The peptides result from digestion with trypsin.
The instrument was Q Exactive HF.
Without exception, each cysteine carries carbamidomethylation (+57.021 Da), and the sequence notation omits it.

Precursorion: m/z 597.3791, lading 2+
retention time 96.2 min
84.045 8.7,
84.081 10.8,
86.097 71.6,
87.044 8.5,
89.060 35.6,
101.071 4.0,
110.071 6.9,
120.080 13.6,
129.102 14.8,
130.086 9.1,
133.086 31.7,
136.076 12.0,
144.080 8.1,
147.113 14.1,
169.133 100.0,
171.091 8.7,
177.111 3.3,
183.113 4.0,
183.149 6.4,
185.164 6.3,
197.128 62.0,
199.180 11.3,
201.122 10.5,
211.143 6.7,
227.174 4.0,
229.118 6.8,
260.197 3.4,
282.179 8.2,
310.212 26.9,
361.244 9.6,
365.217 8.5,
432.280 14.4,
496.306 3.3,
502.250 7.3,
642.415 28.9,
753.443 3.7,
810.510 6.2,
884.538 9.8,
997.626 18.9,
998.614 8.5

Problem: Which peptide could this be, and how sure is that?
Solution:
  PVLLEPIATLK (confidence 0.99)

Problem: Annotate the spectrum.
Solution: 84.045 is imm(E-H2O), 84.081 is imm(K-NH3), 86.097 is imm(L/I), 129.102 is y1-H2O, 130.086 is y1-NH3, 147.113 is y1, 169.133 is a2, 183.149 is int(PI-CO), 197.128 is b2, 199.180 is int(LL-CO), 211.143 is int(PI), 227.174 is int(LL), 260.197 is y2, 282.179 is int(PIA), 310.212 is b3, 361.244 is y3, 432.280 is y4, 496.306 is int(PIATL), 642.415 is y6, 753.443 is y7-H2O, 884.538 is y8, 997.626 is y9, 998.614 is y9 isotope